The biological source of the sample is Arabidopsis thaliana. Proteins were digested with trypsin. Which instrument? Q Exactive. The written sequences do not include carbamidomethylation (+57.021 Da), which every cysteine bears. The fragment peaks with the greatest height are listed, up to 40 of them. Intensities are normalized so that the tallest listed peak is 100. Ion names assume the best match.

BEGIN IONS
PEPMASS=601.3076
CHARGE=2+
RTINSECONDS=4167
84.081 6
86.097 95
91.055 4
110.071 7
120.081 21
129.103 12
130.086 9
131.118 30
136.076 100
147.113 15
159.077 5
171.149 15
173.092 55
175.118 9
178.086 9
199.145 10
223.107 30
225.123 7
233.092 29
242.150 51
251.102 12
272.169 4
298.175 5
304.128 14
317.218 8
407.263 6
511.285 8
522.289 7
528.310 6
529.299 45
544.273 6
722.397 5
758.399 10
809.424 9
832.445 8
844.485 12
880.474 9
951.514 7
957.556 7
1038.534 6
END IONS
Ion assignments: 147.113 y1 +K; 407.263 y3 +FL; 522.289 y4 +D; 722.397 y6 +TV; 809.424 y7 +S; 880.474 y8 +A; 951.514 y9 +A; 1038.534 y10 +S; 251.102 b2 +YS; 129.103 y1-H2O; 130.086 y1-NH3; 233.092 b2-H2O; 304.128 b3-H2O; 223.107 a2; 159.077 internal-SA; 84.081 imm K-NH3; 86.097 imm L/I; 120.081 imm F; 136.076 imm Y
Potential peptides:
* YSAASTVDFLK (confidence 99%)
Formula: C55H84N12O18
Matched intensity: 56%
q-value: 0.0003
Residues whose order the peaks leave open: T6-V7, F9-L10